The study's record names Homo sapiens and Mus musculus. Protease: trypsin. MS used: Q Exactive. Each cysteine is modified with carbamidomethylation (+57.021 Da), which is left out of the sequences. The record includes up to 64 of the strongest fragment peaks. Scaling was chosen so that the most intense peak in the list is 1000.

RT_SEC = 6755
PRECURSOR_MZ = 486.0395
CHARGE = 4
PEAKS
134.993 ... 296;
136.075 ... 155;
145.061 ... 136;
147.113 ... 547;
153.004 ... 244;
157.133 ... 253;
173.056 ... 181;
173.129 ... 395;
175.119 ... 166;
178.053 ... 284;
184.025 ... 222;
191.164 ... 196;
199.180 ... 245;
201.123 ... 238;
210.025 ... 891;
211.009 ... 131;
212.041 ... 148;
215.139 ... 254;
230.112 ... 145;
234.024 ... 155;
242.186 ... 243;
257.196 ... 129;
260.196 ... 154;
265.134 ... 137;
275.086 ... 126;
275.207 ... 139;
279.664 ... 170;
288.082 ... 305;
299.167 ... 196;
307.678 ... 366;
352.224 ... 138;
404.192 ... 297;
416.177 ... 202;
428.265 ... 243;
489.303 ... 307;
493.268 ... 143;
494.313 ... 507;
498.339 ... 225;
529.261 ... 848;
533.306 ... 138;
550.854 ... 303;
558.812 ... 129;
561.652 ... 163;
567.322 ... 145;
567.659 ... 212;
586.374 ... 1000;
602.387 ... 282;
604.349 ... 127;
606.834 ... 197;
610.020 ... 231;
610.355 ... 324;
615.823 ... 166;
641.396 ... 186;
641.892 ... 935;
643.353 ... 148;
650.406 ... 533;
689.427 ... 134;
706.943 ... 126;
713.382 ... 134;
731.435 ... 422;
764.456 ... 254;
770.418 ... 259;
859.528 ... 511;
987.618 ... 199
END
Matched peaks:
147.113	y1 +K
260.196	y2 +I
489.303	y4 +TQ
602.387	y5 +L
731.435	y6 +E
859.528	y7 +K
987.618	y8 +K
494.313	y8²⁺
550.854	y9²⁺ +I
586.374	y10²⁺ +A
650.406	y11²⁺ +Q
706.943	y12²⁺ +L
764.456	y13²⁺ +D
567.322	y15³⁺ +GD
610.020	y16³⁺ +K
242.186	b2 +LK
529.261	b5 +GDD
265.134	b5²⁺
641.396	y11-H2O²⁺
641.892	y11-NH3²⁺
533.306	b10-NH3²⁺
145.061	int GD-CO
173.056	int GD
215.139	int LT
230.112	int TQ
257.196	int KK
288.082	int GDD
416.177	int KGDD
567.659	y15³⁺ iso1
610.355	y16³⁺ iso1
Peptide candidates:
#1 LKGDDLQAIKKELTQIK [high, 99%]
PTMs: none | Chemical formula: C86H153N23O27 | Monoisotopic mass: 1940.1306 Da | Backbone bonds with an ion: 14 of 16 | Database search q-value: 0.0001 | Neutral mass: 1940.129 Da | Residues the ladder does not order: G3-D4, T14-Q15